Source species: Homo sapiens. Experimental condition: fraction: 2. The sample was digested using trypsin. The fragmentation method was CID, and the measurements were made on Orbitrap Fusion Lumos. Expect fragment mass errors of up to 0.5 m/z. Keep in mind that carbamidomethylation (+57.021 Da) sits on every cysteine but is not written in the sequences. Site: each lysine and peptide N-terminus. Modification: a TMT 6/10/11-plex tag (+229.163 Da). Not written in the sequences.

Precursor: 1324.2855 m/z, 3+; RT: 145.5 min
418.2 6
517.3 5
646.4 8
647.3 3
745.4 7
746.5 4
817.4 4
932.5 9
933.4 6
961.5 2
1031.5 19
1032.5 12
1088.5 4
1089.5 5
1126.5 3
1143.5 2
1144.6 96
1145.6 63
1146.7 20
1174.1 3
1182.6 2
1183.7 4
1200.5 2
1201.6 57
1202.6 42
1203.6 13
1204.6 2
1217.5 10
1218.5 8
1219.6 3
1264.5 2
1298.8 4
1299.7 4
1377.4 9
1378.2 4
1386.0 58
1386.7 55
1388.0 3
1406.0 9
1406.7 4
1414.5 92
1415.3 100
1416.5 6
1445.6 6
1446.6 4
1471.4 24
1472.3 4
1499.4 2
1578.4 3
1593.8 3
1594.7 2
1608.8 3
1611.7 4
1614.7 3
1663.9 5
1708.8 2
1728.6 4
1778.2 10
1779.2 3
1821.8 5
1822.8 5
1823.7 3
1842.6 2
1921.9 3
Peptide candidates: {"EESLEDVLGPPPDNDDVVNDFDIEDEVVEVENR": 0.90}
Elemental formula: C166[13C]4H261N40[15N]O68
Share of listed intensity explained: 64%
Backbone bonds with an ion: 15 of 32
Organism: Homo sapiens
Precursor neutral mass: 3969.835 Da
Order taken from the database: E1-E5, P11-D13, N14-V18, N19-F21, D22-I23, D25-V27, E31-R33
Annotation: 1144.6 [b8], 1414.5 [y25++], 1145.6 [b8 isotope], 1386.0 [y24++], 1201.6 [b9], 1202.6 [b9 isotope], 1031.5 [b7], 1032.5 [b7 isotope], 1217.5 [y10], 932.5 [b6], 1377.4 [y24-NH3++ or b23++], 646.4 [y5], 1218.5 [y10 isotope], 745.4 [y6], 418.2 [y3], 1445.6 [y12], 933.4 [b6 isotope], 1821.8 [y15], 517.3 [y4], 1822.8 [y15 isotope], 1446.6 [y12 isotope], 746.5 [y6 isotope], 1298.8 [b10], 1088.5 [y9], 817.4 [b5], 1183.7 [b9-H2O], 1126.5 [b8-H2O], 647.3 [y5 isotope], 1182.6 [y20++], 1200.5 [y10-NH3]